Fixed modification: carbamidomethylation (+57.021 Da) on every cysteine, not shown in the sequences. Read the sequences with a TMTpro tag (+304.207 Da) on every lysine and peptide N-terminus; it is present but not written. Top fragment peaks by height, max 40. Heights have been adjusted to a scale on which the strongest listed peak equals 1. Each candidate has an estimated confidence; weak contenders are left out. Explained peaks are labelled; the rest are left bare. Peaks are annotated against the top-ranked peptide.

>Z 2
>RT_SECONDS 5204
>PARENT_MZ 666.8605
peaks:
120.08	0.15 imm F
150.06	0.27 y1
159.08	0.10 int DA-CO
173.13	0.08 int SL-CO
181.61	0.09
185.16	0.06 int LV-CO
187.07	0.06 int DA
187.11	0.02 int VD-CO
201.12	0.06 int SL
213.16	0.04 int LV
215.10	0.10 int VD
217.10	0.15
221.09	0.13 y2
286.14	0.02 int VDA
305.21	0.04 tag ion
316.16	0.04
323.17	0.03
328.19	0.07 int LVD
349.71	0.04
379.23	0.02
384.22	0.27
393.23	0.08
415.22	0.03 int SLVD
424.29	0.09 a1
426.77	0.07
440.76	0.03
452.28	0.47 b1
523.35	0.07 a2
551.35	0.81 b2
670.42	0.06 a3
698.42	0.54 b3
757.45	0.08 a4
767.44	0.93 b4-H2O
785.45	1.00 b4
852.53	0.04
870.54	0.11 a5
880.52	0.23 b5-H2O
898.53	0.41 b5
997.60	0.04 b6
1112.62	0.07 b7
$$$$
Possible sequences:
  FVFSLVDAM, high, 99%
Modifications: only the fixed ones
Monoisotopic mass: 1331.7120 Da
Mass error: -4.2 ppm
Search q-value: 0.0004
Measured neutral mass: 1331.706 Da
Cleavage: one end was not made by the enzyme
Residues whose order the peaks leave open: none

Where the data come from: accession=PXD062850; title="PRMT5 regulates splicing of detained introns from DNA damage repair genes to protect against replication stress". Origin (species): Homo sapiens. Recorded for this sample: material: Merkel cell carcinoma cells. Proteins were digested with trypsin. Which instrument and fragmentation? Orbitrap Eclipse and HCD.